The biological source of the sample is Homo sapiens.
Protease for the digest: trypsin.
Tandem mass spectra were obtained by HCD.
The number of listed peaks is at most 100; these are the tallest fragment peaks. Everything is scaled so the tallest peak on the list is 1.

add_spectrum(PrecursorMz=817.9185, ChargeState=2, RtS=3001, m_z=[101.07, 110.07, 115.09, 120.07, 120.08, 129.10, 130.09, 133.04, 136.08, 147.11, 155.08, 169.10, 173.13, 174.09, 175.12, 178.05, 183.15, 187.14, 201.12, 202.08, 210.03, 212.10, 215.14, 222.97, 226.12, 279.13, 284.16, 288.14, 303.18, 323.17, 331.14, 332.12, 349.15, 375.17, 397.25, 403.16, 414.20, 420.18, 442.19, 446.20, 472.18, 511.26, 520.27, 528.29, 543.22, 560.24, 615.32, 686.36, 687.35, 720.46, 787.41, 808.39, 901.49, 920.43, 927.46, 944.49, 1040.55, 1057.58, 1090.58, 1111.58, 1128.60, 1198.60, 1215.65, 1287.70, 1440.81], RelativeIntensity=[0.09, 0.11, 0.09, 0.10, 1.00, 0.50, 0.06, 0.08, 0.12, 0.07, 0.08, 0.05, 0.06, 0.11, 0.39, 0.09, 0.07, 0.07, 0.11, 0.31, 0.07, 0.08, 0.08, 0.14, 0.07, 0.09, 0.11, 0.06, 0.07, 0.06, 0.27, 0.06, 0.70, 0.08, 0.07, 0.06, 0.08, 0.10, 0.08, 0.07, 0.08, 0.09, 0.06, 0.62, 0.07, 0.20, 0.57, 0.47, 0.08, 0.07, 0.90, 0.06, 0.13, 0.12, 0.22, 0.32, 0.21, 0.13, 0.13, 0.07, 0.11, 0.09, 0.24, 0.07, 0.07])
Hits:
* NSFASALR(cit)TASPQQR: almost certain, 99%
Modified residues: citrullination on R8 | Bonds covered: 12 of 14 | Species: Homo sapiens | Observed mass: 1633.822 Da | Order taken from the database: N1-S2, P12-Q13
Matched peaks: 101.07 Imm-Q | 120.08 Imm-F | 174.09 a2 | 175.12 y1 | 202.08 b2 | 226.12 internal PQ | 303.18 y2 | 331.14 b3-H2O | 332.12 b3-NH3 | 349.15 b3 | 403.16 b4-NH3 | 420.18 b4 | 511.26 y4-NH3 | 528.29 y4 | 615.32 y5 | 686.36 y6 | 787.41 y7 | 927.46 y8-NH3 | 944.49 y8 | 1040.55 y9-NH3 | 1057.58 y9 | 1111.58 y10-NH3 | 1128.60 y10 | 1215.65 y11